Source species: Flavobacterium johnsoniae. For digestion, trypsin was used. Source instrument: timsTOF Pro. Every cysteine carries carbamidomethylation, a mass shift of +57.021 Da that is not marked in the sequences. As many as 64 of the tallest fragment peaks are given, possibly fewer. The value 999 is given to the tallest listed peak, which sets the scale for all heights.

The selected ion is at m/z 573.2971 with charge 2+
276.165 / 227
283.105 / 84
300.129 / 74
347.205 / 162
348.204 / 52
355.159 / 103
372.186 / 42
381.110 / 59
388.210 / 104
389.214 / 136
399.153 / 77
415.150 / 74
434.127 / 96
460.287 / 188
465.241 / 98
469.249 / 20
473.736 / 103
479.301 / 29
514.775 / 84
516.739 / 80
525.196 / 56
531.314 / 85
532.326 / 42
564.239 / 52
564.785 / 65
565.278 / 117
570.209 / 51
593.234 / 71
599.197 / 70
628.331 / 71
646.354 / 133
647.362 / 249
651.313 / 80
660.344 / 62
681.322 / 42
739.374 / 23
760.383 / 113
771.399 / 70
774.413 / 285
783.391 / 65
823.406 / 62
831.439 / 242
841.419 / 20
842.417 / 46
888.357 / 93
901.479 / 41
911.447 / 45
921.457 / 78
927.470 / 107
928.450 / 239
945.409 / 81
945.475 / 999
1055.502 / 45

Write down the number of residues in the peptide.
Peptide length = 11 residues.

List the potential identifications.
TVNGQDALATR, 99%

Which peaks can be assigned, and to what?
y9 945.475
y7 774.413
y8 831.439
y9-NH3 928.450
y2 276.165
y4 460.287
y3 347.205
y6 646.354
y9-H2O 927.470
b4-NH3 355.159
internal-NGQ 300.129
parent-NH3++ 564.785
b4 372.186

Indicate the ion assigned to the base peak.
At m/z 945.475 the ion is y9, which denotes the last 9 residues (NGQDALATR), charge 1+.

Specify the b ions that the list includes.
b4.

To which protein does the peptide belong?
Outer membrane protein beta-barrel domain-containing protein (SAMN05444388_101634, A0A1M5GZS7), residues 250 to 260; number of other genes with the same peptide: 1.

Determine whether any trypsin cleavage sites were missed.
Zero.